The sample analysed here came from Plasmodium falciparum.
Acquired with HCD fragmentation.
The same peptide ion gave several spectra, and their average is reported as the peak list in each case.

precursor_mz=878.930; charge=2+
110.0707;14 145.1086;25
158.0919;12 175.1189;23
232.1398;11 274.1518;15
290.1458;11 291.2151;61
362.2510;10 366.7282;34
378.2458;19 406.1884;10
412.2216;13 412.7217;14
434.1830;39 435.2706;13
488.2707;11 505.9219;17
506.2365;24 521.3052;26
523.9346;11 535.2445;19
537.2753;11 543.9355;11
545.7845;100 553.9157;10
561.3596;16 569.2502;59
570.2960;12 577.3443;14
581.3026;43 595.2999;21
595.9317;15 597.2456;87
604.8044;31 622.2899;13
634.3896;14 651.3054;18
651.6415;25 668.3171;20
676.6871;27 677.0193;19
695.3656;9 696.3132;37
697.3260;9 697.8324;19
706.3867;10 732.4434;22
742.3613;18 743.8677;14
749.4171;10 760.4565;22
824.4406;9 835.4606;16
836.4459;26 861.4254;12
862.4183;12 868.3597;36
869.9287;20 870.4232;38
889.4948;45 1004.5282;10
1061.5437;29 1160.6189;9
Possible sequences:
* (itraq4)-EC(cam)YVGDEAQNK(itraq4)R	almost certain
Modifications: an iTRAQ 4-plex tag on the N-terminus, carbamidomethylation on C2 and an iTRAQ 4-plex tag on K11
Molecular formula: C67[13C]6H117N21[15N]2O25S
Share of listed intensity explained: 40%
Cleavages seen: 9 of 11
Protein: Actin-2 (ACT2, Q8ILW9)
Assigned peaks:
- 597.2456: b3
- 569.2502: a3
- 889.4948: y6
- 434.1830: b2
- 870.4232: precursor-NH3^2+
- 696.3132: b4
- 868.3597: b6
- 1061.5437: y8
- 145.1086: intact tag
- 175.1189: y1
- 760.4565: y5
- 668.3171: a4
- 869.9287: precursor-H2O^2+
- 742.3613: y11^2+
- 561.3596: y3
- 274.1518: b1
- 158.0919: y1-NH3
- 1004.5282: y7
- 406.1884: a2
- 1160.6189: y9
- 697.3260: b4 13C